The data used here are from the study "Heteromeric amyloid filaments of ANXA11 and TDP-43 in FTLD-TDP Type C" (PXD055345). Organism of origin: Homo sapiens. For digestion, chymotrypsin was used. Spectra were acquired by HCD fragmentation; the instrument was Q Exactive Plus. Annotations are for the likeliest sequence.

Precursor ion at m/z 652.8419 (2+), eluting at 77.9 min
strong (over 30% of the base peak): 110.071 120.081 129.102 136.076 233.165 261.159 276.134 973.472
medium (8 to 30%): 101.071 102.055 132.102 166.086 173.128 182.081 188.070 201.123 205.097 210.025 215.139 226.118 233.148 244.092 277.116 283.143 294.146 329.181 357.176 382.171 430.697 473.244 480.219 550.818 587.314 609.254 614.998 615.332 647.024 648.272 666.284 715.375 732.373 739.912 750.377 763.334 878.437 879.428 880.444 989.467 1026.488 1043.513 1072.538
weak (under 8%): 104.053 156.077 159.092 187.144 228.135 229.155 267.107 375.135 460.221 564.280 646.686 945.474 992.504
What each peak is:
- a_1, 102.055
- Imm-H, 110.071
- y_1, 132.102
- y_2-18, 215.139
- y_2, 233.148
- b_2, 267.107
- b_8^2, 382.171
- b_9^2, 430.697
- b_5, 480.219
- b_6, 609.254
- b_7-18, 648.272
- b_7, 666.284
- b_8, 763.334
- a_10, 945.474
- b_10, 973.472
- b_11, 1072.538
Candidate: EHAAAEGPPIVTL [0.90]
Explained intensity: 25%
Backbone bonds with an ion: 9 of 12
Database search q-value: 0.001
Taxon: Homo sapiens
Observed mass: 1303.669 Da
Order taken from the database: E1-H2